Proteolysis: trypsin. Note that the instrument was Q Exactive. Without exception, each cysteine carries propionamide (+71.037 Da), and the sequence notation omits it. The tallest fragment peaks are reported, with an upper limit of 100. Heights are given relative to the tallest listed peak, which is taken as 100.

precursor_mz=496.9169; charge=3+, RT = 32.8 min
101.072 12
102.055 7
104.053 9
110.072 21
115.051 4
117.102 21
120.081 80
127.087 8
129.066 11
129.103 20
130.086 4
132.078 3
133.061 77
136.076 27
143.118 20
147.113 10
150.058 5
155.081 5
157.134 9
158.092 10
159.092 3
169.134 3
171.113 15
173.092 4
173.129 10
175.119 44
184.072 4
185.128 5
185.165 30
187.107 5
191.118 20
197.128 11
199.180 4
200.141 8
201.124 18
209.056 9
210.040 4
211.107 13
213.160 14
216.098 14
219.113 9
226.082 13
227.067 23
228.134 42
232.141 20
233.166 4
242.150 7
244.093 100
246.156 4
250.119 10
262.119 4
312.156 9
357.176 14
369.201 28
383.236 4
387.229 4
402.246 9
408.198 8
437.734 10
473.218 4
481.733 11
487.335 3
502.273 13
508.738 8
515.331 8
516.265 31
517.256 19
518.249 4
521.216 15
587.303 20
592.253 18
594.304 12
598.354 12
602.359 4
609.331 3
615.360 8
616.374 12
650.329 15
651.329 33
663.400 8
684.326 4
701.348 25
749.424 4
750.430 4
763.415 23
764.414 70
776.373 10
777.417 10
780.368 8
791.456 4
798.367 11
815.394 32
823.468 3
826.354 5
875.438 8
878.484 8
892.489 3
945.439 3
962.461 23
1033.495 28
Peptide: DQIVAFNNAFHGR
Assignment confidence: near certain, 99%
Molecular formula: C66H97N21O19 | Error: +1.3 ppm | Residues the ladder does not order: D1-Q2
Interpreted peaks: 101.072 imm. Q, 110.072 imm. H, 120.081 imm. F, 143.118 internal-VA-CO, 158.092 y1-NH3, 171.113 internal-VA, 175.119 y1, 185.165 internal-IV-CO, 191.118 internal-AF-CO, 213.160 internal-IV, 216.098 a2, 219.113 internal-AF, 226.082 b2-H2O, 227.067 b2-NH3, 232.141 y2, 242.150 internal-QI, 244.093 b2, 262.119 internal-FN, 357.176 b3, 369.201 y3, 408.198 y7++, 473.218 y8-NH3++, 481.733 y8++, 508.738 y9-NH3++, 516.265 y4, 517.256 y9++, 587.303 y5, 684.326 y6-NH3, 701.348 y6, 798.367 y7-NH3, 815.394 y7, 945.439 y8-NH3, 962.461 y8, 1033.495 y9